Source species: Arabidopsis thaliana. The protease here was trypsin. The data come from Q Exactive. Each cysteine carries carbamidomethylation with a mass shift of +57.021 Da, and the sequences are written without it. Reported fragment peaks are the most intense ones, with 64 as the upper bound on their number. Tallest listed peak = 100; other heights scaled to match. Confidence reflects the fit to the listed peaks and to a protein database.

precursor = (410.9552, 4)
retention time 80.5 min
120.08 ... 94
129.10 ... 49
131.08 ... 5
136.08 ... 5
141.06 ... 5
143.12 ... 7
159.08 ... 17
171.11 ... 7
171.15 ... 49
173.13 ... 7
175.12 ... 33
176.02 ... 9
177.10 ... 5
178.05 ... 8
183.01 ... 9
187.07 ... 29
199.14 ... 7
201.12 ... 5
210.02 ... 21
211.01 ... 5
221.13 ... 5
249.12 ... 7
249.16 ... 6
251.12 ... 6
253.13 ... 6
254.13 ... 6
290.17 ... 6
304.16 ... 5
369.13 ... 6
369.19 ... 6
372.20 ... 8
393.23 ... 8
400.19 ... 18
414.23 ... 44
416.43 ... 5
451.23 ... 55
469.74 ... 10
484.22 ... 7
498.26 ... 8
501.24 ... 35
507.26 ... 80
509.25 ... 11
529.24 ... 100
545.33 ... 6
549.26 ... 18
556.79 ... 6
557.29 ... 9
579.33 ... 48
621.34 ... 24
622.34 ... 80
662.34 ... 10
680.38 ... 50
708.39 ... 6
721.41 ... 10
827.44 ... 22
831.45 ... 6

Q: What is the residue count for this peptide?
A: Its length is 13 residues.

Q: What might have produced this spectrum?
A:
1) NREEVGEFTKFER	99%

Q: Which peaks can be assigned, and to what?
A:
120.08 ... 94 [imm(F)]
129.10 ... 49 [none]
131.08 ... 5 [none]
136.08 ... 5 [none]
141.06 ... 5 [none]
143.12 ... 7 [none]
159.08 ... 17 [int(GE-CO)]
171.11 ... 7 [none]
171.15 ... 49 [none]
173.13 ... 7 [none]
175.12 ... 33 [y1]
176.02 ... 9 [none]
177.10 ... 5 [none]
178.05 ... 8 [none]
183.01 ... 9 [none]
187.07 ... 29 [int(GE)]
199.14 ... 7 [none]
201.12 ... 5 [none]
210.02 ... 21 [none]
211.01 ... 5 [none]
221.13 ... 5 [int(FT-CO)]
249.12 ... 7 [int(FT)]
249.16 ... 6 [none]
251.12 ... 6 [none]
253.13 ... 6 [none]
254.13 ... 6 [b2-NH3]
290.17 ... 6 [y4++]
304.16 ... 5 [y2]
369.13 ... 6 [none]
369.19 ... 6 [none]
372.20 ... 8 [a3]
393.23 ... 8 [none]
400.19 ... 18 [b3]
414.23 ... 44 [y6++]
416.43 ... 5 [none]
451.23 ... 55 [y3]
469.74 ... 10 [y7-H2O++]
484.22 ... 7 [none]
498.26 ... 8 [y8-H2O++]
501.24 ... 35 [a4]
507.26 ... 80 [y8++]
509.25 ... 11 [none]
529.24 ... 100 [b4]
545.33 ... 6 [none]
549.26 ... 18 [none]
556.79 ... 6 [y9++]
557.29 ... 9 [none]
579.33 ... 48 [y4]
621.34 ... 24 [none]
622.34 ... 80 [none]
662.34 ... 10 [none]
680.38 ... 50 [y5]
708.39 ... 6 [none]
721.41 ... 10 [none]
827.44 ... 22 [y6]
831.45 ... 6 [none]

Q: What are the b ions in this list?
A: b3 and b4.